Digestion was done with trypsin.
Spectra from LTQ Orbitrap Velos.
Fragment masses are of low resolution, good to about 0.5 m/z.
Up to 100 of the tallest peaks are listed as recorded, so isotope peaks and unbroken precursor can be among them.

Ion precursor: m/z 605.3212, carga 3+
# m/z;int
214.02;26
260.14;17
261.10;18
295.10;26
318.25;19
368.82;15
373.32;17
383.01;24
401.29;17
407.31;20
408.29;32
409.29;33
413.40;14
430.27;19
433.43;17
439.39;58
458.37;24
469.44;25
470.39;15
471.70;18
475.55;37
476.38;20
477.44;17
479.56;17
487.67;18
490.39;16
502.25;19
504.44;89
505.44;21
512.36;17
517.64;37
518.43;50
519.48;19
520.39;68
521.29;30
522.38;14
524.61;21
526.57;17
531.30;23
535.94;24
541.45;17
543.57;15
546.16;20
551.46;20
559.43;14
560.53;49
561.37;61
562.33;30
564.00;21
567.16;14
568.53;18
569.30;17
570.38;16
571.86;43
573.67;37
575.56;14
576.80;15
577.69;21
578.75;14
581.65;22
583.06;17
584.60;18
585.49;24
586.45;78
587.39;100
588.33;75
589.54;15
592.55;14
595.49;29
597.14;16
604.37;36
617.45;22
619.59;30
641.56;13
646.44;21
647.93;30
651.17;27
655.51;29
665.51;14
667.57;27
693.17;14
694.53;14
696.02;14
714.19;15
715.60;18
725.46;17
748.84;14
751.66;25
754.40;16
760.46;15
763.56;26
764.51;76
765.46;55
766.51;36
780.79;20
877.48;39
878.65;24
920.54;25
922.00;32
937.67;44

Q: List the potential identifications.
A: FM[Oxidation]LQDLLGNFVP[Oxidation]FLK (prob. 0.85)

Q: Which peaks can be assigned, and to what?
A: 260.14 (y2) | 295.10 (b2) | 407.31 (y3) | 408.29 (b3) | 439.39 (b7++) | 469.44 (y8++) | 520.39 (y4) | 521.29 (y4 iso1) | 619.59 (y5) | 647.93 (b11++) | 760.46 (y13++) | 764.51 (b6) | 877.48 (b7) | 878.65 (b7 iso1) | 937.67 (y8)

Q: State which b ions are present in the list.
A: b2, b3, b6, b7 and b11.

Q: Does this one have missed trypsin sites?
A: Missed cleavages: none.

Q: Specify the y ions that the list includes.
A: y2, y3, y4, y5, y8 and y13.

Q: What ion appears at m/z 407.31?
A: The ion y3 accounts for m/z 407.31: the last 3 residues (FLK), charge 1+.